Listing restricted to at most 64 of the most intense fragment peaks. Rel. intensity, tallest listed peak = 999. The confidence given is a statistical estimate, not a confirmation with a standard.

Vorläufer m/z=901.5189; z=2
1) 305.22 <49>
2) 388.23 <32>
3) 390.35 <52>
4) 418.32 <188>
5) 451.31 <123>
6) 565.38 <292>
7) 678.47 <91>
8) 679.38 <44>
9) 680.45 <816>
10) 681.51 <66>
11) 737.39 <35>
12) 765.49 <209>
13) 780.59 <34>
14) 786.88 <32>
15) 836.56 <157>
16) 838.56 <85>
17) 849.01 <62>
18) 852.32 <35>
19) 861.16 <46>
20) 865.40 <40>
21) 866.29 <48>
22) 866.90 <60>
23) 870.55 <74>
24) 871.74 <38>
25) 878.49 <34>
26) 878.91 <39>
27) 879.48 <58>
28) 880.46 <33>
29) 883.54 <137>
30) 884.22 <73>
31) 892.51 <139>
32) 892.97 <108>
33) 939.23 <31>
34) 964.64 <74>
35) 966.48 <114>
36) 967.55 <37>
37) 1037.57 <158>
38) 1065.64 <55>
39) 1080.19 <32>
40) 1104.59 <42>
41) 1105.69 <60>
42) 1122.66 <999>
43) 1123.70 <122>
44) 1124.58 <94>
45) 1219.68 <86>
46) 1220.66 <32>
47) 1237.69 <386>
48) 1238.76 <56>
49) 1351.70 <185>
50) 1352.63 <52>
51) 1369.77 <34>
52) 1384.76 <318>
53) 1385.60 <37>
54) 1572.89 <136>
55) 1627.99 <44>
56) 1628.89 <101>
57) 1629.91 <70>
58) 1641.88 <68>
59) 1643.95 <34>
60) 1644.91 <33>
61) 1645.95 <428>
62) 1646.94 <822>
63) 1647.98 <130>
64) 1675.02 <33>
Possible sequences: {"[TMTpro]-LFDGTQASLNK[TMTpro]": "confident, 99%"}
Molecular formula: C68[13C]14H134N16[15N]4O24
Calculated monoisotopic mass: 1801.0231 Da
Error: +0.1 ppm
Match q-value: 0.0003
Species: Streptomyces formicae
Precursor neutral mass: 1801.023 Da
Residues the ladder does not order: L9-N10
Fragment annotation: y1 at 451.31 | y3 at 678.47 | y4 at 765.49 | y5 at 836.56 | y6 at 964.64 | y7 at 1065.64 | y8 at 1122.66 | y9 at 1237.69 | y10 at 1384.76 | b1 at 418.32 | b3 at 680.45 | b4 at 737.39 | b5 at 838.56 | b6 at 966.48 | b7 at 1037.57 | b10 at 1351.70 | y8-H2O at 1104.59 | y8-NH3 at 1105.69 | a1 at 390.35 | y2 or b2 at 565.38 | b9-H2O or y9-H2O at 1219.68 | p-H2O++ at 892.51 | y3 M+1 at 679.38 | b3 M+1 at 681.51 | b6 M+1 at 967.55 | y8 M+1 at 1123.70 | y9 M+1 at 1238.76 | b10 M+1 at 1352.63 | y10 M+1 at 1385.60

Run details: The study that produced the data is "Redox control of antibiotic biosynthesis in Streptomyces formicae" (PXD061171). The sample is from Streptomyces formicae. Experimental condition: material: whole-cell biomass; medium: SFM agar; time: 5 days growth. Enzyme: trypsin. Mass spectrometer: Orbitrap Eclipse. Fragmentation method: CID. MS2 resolution: low (0.5 m/z tolerance).